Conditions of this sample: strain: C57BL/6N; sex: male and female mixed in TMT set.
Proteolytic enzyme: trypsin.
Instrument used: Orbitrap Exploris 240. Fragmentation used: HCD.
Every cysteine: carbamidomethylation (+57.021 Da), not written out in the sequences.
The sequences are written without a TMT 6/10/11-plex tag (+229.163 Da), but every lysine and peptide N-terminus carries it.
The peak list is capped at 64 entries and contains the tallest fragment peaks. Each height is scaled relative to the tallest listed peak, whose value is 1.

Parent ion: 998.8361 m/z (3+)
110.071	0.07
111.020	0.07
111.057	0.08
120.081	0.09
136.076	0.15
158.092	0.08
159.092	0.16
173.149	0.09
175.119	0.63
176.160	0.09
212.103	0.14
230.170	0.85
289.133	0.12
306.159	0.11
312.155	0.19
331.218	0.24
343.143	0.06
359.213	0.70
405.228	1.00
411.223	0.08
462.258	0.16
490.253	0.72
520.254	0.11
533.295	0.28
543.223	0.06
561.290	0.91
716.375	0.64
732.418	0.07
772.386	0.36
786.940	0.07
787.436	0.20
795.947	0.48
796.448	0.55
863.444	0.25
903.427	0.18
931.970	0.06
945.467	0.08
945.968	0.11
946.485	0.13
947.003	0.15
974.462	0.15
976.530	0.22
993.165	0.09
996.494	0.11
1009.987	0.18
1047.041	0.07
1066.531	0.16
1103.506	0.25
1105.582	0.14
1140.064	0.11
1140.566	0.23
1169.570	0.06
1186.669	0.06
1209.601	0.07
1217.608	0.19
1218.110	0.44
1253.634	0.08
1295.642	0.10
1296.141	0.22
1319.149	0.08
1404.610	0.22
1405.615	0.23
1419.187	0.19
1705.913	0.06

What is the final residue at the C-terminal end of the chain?
Arginine, symbol R.

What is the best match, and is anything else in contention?
EMAPNMAEWDQKELFPVDVMR 0.99

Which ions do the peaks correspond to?
120.081 [imm F]; 158.092 [y1-NH3]; 159.092 [imm W]; 175.119 [y1]; 212.103 [internal PN]; 230.170 [cleaved tag]; 289.133 [y2-NH3]; 306.159 [y2]; 312.155 [internal PVD]; 331.218 [a1]; 343.143 [internal PNM]; 359.213 [b1]; 405.228 [y3]; 411.223 [internal PVDV]; 462.258 [a2]; 490.253 [b2]; 520.254 [y4]; 533.295 [a3]; 543.223 [internal PNMAE]; 561.290 [b3]; 716.375 [y6]; 772.386 [b5]; 786.940 [y11-H2O++]; 787.436 [y11-NH3++]; 795.947 [y11++]; 796.448 [y11++ M+1]; 863.444 [y7]; 903.427 [b6]; 945.467 [b12++]; 945.968 [b12++ M+1]; 974.462 [b7]; 976.530 [y8]; 993.165 [precursor-NH3+++]; 1009.987 [b13++]; 1066.531 [b14++]; 1103.506 [b8]; 1140.064 [b15++]; 1140.566 [b15++ M+1]; 1217.608 [y18++]; 1218.110 [y18++ M+1]; 1295.642 [b18++]; 1296.141 [b18++ M+1]; 1404.610 [b10]; 1405.615 [b10 M+1]; 1705.913 [y12]